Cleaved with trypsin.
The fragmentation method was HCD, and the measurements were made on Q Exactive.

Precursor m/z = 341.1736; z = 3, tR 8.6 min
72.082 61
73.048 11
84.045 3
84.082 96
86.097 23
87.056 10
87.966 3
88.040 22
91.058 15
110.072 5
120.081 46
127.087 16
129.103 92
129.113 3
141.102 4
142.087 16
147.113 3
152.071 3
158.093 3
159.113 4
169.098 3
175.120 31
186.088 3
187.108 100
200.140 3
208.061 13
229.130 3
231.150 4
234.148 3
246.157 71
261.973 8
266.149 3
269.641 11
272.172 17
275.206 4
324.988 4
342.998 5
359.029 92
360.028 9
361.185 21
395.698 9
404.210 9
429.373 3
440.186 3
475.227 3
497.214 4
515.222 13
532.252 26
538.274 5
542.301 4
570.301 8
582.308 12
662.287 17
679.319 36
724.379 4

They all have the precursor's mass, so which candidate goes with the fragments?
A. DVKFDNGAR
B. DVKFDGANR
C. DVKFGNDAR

C

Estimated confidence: almost certain
Peaks accounted for: 72.082 Imm-V; 84.082 Imm-K-NH3; 87.056 Imm-N; 88.040 a1; 120.081 Imm-F; 129.113 Imm-R; 158.093 y1-NH3; 175.120 y1; 187.108 a2; 229.130 y2-NH3; 246.157 y2; 361.185 y3; 395.698 y7-NH3^2; 404.210 y7^2; 475.227 y4; 515.222 y5-NH3; 532.252 y5; 662.287 y6-NH3; 679.319 y6